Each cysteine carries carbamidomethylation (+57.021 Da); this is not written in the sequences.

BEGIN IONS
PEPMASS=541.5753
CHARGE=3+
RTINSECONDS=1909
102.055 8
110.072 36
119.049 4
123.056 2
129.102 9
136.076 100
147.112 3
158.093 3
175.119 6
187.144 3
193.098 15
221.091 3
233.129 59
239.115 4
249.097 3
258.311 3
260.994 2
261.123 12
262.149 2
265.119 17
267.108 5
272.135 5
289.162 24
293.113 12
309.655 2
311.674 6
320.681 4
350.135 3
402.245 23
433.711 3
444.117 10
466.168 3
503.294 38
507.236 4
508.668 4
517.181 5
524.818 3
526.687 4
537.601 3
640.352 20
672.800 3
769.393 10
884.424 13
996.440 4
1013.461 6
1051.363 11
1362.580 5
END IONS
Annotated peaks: 175.119 (y1), 289.162 (y3), 402.245 (y4), 503.294 (y5), 640.352 (y6), 320.681 (y6++), 769.393 (y7), 884.424 (y8), 1013.461 (y9), 507.236 (y9++), 1362.580 (y12), 261.123 (b2), 158.093 (y1-NH3), 272.135 (y3-NH3), 311.674 (y6-H2O++), 433.711 (y8-H2O++), 996.440 (y9-NH3), 672.800 (y12-H2O++), 233.129 (a2), 193.098 (int(GY-CO)), 221.091 (int(GY)), 239.115 (int(HT)), 249.097 (int(EH-H2O)), 265.119 (int(YE-CO)), 267.108 (int(EH)), 293.113 (int(YE)), 350.135 (int(YEG)), 102.055 (E immonium), 110.072 (H immonium), 136.076 (Y immonium)
Peptide: PYEGYEDEHTIGGR (high, 99%)
Chemical formula: C70H99N19O26; Precursor mass error: +2.0 ppm; Intensity explained: 86%; Bonds covered: 9 of 13; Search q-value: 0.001; Termini: one end was not made by the enzyme; Order taken from the database: P1-Y2, E3-Y5

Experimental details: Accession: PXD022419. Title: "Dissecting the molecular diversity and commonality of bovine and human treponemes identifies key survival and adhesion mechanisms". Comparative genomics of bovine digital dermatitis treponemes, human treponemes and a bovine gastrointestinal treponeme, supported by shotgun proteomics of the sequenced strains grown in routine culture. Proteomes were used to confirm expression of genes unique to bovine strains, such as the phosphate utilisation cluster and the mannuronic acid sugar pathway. Recorded for this sample: material: cell pellet. enzyme=trypsin. Instrument of acquisition: Q Exactive.